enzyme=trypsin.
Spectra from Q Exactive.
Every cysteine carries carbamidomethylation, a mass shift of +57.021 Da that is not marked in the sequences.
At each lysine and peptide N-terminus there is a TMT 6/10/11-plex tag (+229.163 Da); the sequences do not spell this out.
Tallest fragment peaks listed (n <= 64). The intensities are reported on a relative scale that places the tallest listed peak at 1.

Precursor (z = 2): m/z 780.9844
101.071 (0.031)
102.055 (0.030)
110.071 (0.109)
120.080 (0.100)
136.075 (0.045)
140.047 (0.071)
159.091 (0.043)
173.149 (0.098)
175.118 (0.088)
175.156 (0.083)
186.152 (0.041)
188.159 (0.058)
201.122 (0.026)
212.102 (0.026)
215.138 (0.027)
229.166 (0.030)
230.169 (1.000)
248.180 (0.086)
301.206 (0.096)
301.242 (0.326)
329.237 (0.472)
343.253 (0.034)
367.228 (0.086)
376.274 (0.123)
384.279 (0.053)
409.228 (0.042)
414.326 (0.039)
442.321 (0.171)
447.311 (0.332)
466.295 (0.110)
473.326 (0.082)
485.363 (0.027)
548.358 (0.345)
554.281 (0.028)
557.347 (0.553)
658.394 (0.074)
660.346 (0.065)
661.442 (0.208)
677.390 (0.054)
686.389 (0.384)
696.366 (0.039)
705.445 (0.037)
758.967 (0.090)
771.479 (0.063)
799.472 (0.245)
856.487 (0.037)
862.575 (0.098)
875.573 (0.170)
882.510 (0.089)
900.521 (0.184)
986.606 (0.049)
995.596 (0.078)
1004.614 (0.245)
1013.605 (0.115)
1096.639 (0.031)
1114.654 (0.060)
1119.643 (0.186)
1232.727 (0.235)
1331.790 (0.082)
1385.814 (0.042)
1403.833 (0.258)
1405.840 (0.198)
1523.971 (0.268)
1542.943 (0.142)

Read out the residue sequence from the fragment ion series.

The precursor ion at m/z 780.9844 carries charge 2+, so its neutral mass is 1559.954 Da.

Take water plus a proton (19.018) as the start and read the y series from the C-terminus:
y2 447.311: +428.293 = a gap that may be A + K(+229.16) (this step gives no order)
y3 548.358: +101.047 = T
y4 661.442: +113.084 = L/I
y6 875.573: +214.131 = a gap that may be L/I + T (this step gives no order)
y7 1004.614: +129.041 = E
y8 1119.643: +115.029 = D
y9 1232.727: +113.084 = L/I
Delta (MH+ - last y): 328.23 = V with the terminal +229.16

The b ladder begins at 1.007 (a proton) and is read from the N-terminus:
b1 329.237: +328.230 = V with the terminal +229.16
b2 442.321: +113.084 = L/I
b3 557.347: +115.026 = D
b4 686.389: +129.042 = E
b5 799.472: +113.083 = L/I
b6 900.521: +101.049 = T
b7 1013.605: +113.084 = L/I
b8 1114.654: +101.049 = T
Going from the last b ion to the whole peptide (MH+ minus water): 428.30 = a gap that may be A + K(+229.16) (this step gives no order)

Result: VLDELTLT<gap 428.293>, incomplete where a mass is shown. Leu and Ile weigh the same, so both are written L.

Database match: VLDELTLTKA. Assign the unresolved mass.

428.293 = K[TMT6plex]A (calculated 428.295)
Whole peptide: calculated 1559.954 Da, measured 1559.954.

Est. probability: 99%
Interpreted peaks: y2 (447.311), y3 (548.358), y4 (661.442), y6 (875.573), y7 (1004.614), y8 (1119.643), y9 (1232.727), b1 (329.237), b2 (442.321), b3 (557.347), b4 (686.389), b5 (799.472), b6 (900.521), b7 (1013.605), b8 (1114.654), y7-H2O (986.606), b6-H2O (882.510), b7-H2O (995.596), b8-H2O (1096.639), a1 (301.242), a2 (414.326), a4 (658.394), a5 (771.479), internal LT (215.138), Imm-E (102.055), tag ion (230.169)